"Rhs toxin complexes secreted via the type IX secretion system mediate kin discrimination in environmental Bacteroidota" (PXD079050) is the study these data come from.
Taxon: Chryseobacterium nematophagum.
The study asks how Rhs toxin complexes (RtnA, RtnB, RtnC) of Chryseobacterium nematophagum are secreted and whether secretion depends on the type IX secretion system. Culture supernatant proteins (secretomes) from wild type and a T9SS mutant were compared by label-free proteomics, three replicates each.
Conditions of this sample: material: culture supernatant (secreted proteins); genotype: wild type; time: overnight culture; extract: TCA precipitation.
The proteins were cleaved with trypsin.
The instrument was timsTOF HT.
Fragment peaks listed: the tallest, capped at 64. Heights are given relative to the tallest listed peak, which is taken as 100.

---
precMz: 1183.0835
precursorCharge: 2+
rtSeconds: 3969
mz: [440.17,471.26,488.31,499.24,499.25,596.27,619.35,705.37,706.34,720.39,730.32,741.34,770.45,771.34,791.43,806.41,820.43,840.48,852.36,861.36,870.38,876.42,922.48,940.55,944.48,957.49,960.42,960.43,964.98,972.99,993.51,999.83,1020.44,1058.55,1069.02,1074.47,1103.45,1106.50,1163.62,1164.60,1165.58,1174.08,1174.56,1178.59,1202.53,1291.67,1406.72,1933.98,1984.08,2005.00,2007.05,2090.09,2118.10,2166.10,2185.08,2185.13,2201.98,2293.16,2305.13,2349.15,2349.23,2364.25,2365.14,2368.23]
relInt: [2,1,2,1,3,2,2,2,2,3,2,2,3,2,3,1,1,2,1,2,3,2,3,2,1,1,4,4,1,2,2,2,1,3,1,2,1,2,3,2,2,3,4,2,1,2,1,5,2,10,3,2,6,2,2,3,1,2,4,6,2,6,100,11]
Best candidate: LDGNVAC[Carbamidomethyl]MVNGAGLAMATMDIIK
Probability: 99%
PTMs: carbamidomethylation on C7
Molecular formula: C98H169N27O32S4
Calculated monoisotopic mass: 2364.1310 Da
Cleavages seen: 13 of 22
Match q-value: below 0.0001
Taxon: Chryseobacterium nematophagum
Residues the ladder does not order: L1-D2, G3-V5, A6-C7, G11-A12, G13-L14, D20-K23
Interpreted peaks: y4+ at 488.31 | b5+ at 499.25 | y5+ at 619.35 | y6+ at 720.39 | b7+ at 730.32 | y7+ at 791.43 | b8+ at 861.36 | y8+ at 922.48 | b9+ at 960.43 | y9+ at 993.51 | y21++ at 1069.02 | b10+ at 1074.47 | y11+ at 1163.62 | precursor-H2O++ at 1174.08 | precursor-NH3++ at 1174.56 | b12+ at 1202.53 | y13+ at 1291.67 | b22-NH3+ at 2201.98 | precursor+ at 2365.14